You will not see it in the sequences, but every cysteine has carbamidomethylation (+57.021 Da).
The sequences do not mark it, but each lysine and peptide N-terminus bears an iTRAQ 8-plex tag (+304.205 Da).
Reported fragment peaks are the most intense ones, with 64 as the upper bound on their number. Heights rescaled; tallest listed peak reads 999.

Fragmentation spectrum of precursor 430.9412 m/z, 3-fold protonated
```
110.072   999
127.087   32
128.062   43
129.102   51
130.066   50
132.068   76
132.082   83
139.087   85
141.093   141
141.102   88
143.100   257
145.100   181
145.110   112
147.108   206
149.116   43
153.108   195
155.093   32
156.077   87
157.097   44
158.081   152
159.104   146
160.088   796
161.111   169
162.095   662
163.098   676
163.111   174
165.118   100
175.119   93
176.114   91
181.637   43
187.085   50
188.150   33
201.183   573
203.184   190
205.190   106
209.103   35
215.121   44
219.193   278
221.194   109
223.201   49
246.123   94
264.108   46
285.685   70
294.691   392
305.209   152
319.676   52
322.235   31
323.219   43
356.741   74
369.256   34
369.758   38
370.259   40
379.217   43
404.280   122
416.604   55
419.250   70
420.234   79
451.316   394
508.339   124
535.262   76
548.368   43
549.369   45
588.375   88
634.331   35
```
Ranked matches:
1. GGGGLPPK	medium
Neutral mass: 1289.802 Da
Matched peaks: {"y1": 451.316, "b2": 419.250, "y3++": 323.219, "y2": 548.368}

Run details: The sample material stems from Homo sapiens. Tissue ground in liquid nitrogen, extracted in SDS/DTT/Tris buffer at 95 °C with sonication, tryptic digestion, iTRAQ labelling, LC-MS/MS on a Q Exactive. Sample conditions: material: uterosacral ligament connective tissue. Cleavage enzyme: trypsin. Acquisition instrument: Q Exactive.